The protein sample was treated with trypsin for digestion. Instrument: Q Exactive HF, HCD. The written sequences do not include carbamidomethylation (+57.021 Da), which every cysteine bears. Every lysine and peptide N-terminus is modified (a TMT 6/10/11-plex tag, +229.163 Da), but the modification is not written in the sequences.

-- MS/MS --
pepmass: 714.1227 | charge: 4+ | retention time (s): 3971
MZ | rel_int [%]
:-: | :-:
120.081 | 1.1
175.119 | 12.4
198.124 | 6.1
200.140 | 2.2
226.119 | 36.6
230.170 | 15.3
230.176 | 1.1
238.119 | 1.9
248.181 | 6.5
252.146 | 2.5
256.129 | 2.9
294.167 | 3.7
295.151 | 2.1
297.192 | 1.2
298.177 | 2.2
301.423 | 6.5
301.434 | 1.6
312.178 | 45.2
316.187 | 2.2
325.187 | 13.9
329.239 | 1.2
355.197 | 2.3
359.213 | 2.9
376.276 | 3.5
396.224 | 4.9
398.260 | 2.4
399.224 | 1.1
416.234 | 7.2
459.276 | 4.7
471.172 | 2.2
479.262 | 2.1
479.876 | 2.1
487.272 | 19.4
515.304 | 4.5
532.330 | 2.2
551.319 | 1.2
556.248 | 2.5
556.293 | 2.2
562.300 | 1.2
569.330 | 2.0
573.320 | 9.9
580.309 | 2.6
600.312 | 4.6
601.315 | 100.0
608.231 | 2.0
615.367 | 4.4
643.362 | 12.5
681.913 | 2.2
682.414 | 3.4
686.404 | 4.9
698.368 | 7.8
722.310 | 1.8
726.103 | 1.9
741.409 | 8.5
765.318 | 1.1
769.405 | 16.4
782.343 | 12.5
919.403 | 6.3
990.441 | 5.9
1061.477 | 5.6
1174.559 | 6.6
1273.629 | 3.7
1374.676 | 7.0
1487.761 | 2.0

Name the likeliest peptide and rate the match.
1) EGANPAPQVATTITVIAAHPEEDHR, 0.99

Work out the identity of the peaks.
175.119 is y_1 | 198.124 is PQ-CO internal | 226.119 is PQ internal | 230.170 is cleaved tag | 294.167 is y_2-H2O | 295.151 is y_2-NH3 | 298.177 is TTI-H2O internal | 312.178 is y_2 | 316.187 is TTI internal | 325.187 is PQV internal | 359.213 is b_1 | 396.224 is APQV internal | 416.234 is b_2 | 459.276 is a_3 | 471.172 is PEED internal | 487.272 is b_3 | 556.248 is y_4 | 573.320 is a_4 | 601.315 is b_4 | 608.231 is PEEDH internal | 698.368 is b_5 | 741.409 is a_6 | 765.318 is y_6-NH3 | 769.405 is b_6 | 782.343 is y_6 | 919.403 is y_7 | 990.441 is y_8 | 1061.477 is y_9 | 1174.559 is y_10 | 1273.629 is y_11 | 1374.676 is y_12 | 1487.761 is y_13

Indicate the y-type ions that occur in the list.
y1, y2, y4, y6, y7, y8, y9, y10, y11, y12 and y13.

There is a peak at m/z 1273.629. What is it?
The ion y_11 gives the peak at m/z 1273.629; it corresponds to the last 11 residues (VIAAHPEEDHR), charge 1+.

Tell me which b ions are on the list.
b1, b2, b3, b4, b5 and b6.

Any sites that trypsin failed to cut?
Zero missed sites.